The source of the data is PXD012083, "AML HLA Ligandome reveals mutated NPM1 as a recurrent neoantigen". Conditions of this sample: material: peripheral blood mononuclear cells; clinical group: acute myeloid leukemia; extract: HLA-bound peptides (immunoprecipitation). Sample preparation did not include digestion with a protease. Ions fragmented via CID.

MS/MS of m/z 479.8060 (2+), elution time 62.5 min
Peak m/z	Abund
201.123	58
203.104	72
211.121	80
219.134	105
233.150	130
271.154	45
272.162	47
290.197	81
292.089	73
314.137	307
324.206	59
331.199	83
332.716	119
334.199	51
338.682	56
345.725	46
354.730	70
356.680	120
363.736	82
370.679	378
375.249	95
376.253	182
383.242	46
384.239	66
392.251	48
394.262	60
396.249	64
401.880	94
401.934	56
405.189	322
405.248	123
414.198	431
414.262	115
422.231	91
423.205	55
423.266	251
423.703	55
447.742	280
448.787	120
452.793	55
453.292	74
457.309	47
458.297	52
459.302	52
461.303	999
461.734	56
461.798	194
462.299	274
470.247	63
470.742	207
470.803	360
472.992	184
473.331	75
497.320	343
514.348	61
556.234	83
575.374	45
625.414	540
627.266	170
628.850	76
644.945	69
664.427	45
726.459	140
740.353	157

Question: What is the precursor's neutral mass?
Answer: From (m/z − 1.00728) × 2 we get 957.597 Da.

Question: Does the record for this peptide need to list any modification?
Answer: No.

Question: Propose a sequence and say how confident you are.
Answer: NRIIKTTL
Estimated probability: 0.99
Could also be: -

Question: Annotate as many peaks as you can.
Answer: 233.150 (y2), 334.199 (y3), 462.299 (y4), 575.374 (y5), 271.154 (b2), 384.239 (b3), 497.320 (b4), 625.414 (b5), 726.459 (b6), 363.736 (b6^2+), 414.262 (b7^2+), 354.730 (b6-H2O^2+), 405.248 (b7-H2O^2+), 470.803 (p-H2O^2+), 331.199 (internal KTT)

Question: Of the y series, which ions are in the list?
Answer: y2, y3, y4 and y5.

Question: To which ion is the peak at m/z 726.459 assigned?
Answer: Ion: b6. m/z: 726.459. Corresponds to the first 6 residues (NRIIKT), charge 1+.